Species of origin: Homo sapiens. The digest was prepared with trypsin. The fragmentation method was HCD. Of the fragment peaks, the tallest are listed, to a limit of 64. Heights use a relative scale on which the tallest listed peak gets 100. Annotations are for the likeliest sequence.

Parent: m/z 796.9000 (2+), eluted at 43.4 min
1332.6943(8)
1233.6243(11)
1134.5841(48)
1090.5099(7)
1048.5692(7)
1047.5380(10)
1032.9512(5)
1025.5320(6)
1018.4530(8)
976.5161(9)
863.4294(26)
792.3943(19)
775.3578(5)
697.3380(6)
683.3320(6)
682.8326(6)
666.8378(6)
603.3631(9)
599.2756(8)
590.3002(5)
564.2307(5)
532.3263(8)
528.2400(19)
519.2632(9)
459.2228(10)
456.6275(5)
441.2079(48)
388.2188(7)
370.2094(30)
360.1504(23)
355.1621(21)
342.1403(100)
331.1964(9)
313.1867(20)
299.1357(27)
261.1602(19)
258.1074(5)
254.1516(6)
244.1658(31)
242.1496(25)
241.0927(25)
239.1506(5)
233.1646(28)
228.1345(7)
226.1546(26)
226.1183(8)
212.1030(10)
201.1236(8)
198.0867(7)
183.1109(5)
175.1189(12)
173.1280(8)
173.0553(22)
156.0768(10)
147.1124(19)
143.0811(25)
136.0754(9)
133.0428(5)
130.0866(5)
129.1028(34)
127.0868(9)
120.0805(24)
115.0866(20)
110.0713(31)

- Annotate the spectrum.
  147.1124	y1 +K
244.1658	y2 +P
331.1964	y3 +S
388.2188	y4 +G
519.2632	y5 +M
590.3002	y6 +A
792.3943	y8 +TT
863.4294	y9 +A
976.5161	y10 +I
1047.5380	y11 +A
1134.5841	y12 +S
360.1504	b3 +(carb)-SQT
459.2228	b4 +V
129.1028	y1-H2O
130.0866	y1-NH3
226.1546	y2-H2O
313.1867	y3-H2O
370.2094	y4-H2O
775.3578	y8-NH3
241.0927	b2-H2O
342.1403	b3-H2O
441.2079	b4-H2O
528.2400	b5-H2O
599.2756	b6-H2O
173.1280	int(TV-CO)
183.1109	int(TV-H2O)
201.1236	int(TV)

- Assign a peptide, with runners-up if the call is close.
  1. (carb)-SQTVSAIATTAMGSPK 99%

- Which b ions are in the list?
  b3 and b4.